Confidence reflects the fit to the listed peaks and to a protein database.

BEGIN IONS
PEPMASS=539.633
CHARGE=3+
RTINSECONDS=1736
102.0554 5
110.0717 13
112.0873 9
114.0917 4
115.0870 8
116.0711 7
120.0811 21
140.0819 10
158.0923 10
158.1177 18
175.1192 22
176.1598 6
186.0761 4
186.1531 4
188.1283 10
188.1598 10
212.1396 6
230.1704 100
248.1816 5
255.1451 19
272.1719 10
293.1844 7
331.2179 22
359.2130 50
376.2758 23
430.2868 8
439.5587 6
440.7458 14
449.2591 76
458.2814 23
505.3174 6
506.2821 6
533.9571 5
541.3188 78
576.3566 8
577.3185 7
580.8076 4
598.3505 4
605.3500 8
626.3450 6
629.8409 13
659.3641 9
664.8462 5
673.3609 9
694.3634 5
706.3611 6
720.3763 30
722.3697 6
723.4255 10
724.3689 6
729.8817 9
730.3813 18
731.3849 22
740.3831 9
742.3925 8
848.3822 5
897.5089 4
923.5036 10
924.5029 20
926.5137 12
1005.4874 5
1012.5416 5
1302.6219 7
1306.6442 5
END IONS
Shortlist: {"[TMT6plex]-EVFDND[Dehydrated]GK[TMT6plex]PR": "fairly confident, 85%"}
Modifications: a TMT 6/10/11-plex tag on the N-terminus, dehydration on D6 and a TMT 6/10/11-plex tag on K8
Theoretical neutral mass: 1615.8724 Da
Share of listed intensity explained: 53%
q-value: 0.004
Taxon: Mus musculus
Neutral mass: 1615.877 Da
Fragment annotation:
102.06 imm. E
112.09 imm. R-NH3
120.08 imm. F
158.09 y1-NH3
175.12 y1
230.17 cleaved tag
255.15 y2-NH3
272.17 y2
331.22 a1
359.21 b1
430.29 a2
440.75 y6-NH3^2
449.26 y6^2
458.28 b2
533.96 prec-NH3^3
605.35 b3
626.35 int. ND[Dehydrated]GK[TMT6plex]
629.84 y9^2
664.85 b8-NH3^2
673.36 b8^2
720.38 b4
897.51 y6
1012.54 y7

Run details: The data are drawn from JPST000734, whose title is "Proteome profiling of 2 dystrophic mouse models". Species of origin: Mus musculus. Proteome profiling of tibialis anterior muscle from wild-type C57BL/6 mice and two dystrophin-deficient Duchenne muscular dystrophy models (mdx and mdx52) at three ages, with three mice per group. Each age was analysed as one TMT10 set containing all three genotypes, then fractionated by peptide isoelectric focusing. Recorded for this sample: strain: C57BL/6 background; material: tibialis anterior muscle; health: mixed: healthy and Duchenne muscular dystrophy models; time: 16 weeks of age; multiplexed genotypes: wild type, mdx, mdx52 (3 mice each); fraction: IEF fraction 49. The digesting enzyme was trypsin. Run on Q Exactive, fragmented with HCD.